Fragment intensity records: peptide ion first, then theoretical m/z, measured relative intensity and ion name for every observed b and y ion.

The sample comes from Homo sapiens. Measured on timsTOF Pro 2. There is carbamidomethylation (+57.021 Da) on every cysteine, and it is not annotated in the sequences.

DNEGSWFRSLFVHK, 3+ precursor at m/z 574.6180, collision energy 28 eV
> 230.077;37 "b2"
> 284.172;39 "y2"
> 359.120;40 "b3"
> 383.240;20 "y3"
> 517.301;96 "y8^2"
> 530.309;58 "y4"
> 610.340;54 "y9^2"
> 653.856;87 "y10^2"
> 670.307;34 "b11^2"
> 682.367;100 "y11^2"
> 730.425;30 "y6"
> 746.888;41 "y12^2"
> 788.371;43 "b13^2"
> 1079.454;9 "b9"
> 1192.538;28 "b10"

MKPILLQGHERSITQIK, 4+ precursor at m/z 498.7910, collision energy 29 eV
> 260.143;20 "b2"
> 260.197;30 "y2"
> 388.255;17 "y3"
> 423.264;16 "y7^2"
> 470.280;19 "b4"
> 487.785;30 "y8^2"
> 489.303;21 "y4"
> 509.797;15 "b9^2"
> 556.315;22 "y9^2"
> 583.364;22 "b5"
> 584.825;78 "y10^2"
> 602.387;17 "y5"
> 648.855;61 "y11^2"
> 652.369;11 "b11^2"
> 689.419;7 "y6"
> 696.448;15 "b6"
> 705.397;57 "y12^2"
> 752.427;2 "b13^2"
> 761.939;100 "y13^2"
> 818.481;13 "y14^2"
> 845.520;20 "y7"
> 866.980;14 "b15^2"
> 867.007;25 "y15^2"
> 881.528;18 "b8"
> 974.563;10 "y8"
> 1111.622;14 "y9"
> 1147.629;10 "b10"
> 1168.643;31 "y10"
> 1296.702;13 "y11"
> 1409.786;5 "y12"

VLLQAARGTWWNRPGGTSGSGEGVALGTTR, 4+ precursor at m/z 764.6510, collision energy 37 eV
> 326.244;64 "b3"
> 752.374;50 "y17^2"
> 774.447;100 "y8"
> 830.424;52 "y18^2"
> 903.489;37 "y9"
> 1073.525;72 "y21^2"
> 1349.666;41 "y15"

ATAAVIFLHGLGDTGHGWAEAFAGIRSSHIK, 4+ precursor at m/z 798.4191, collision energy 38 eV
> 244.129;75 "b3"
> 315.166;54 "b4"
> 414.235;68 "b5"
> 484.785;100 "y9^2"
> 527.319;56 "b6"
> 571.320;69 "y5"
> 633.846;76 "b13^2"
> 674.387;33 "b7"
> 693.878;69 "y13^2"
> 781.410;82 "b16^2"
> 786.918;53 "y14^2"
> 815.428;89 "y15^2"
> 840.505;71 "y7"
> 883.958;58 "y16^2"
> 897.526;27 "y8"
> 902.960;48 "b18^2"
> 912.469;78 "y17^2"
> 924.530;61 "b9"
> 1105.559;69 "y21^2"
> 1134.069;26 "y22^2"
> 1202.599;61 "y23^2"
> 1266.684;49 "b13"
> 1424.753;48 "b15"

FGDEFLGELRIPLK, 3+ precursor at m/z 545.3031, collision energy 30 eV
> 357.250;37 "y3"
> 370.263;47 "y6^2"
> 449.167;100 "b4"
> 463.295;33 "y8^2"
> 470.334;41 "y4"
> 519.837;62 "y9^2"
> 582.788;40 "b10^2"
> 593.371;32 "y10^2"
> 626.435;32 "y5"
> 657.893;9 "y11^2"
> 715.406;56 "y12^2"
> 739.519;36 "y6"
> 743.917;85 "y13^2"
> 744.398;54 "b13^2"
> 868.561;15 "y7"
> 925.583;37 "y8"
> 1038.667;36 "y9"
> 1185.735;17 "y10"
> 1277.652;28 "b11"

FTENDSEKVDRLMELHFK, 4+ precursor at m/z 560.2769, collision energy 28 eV
> 249.123;31 "b2"
> 294.181;49 "y2"
> 337.187;42 "y5^2"
> 544.324;30 "y4"
> 583.254;26 "b10^2"
> 644.348;100 "y10^2"
> 673.367;30 "y5"
> 708.395;27 "y11^2"
> 816.432;47 "y13^2"
> 873.946;38 "y14^2"
> 930.967;39 "y15^2"
> 972.960;38 "b16^2"
> 995.489;31 "y16^2"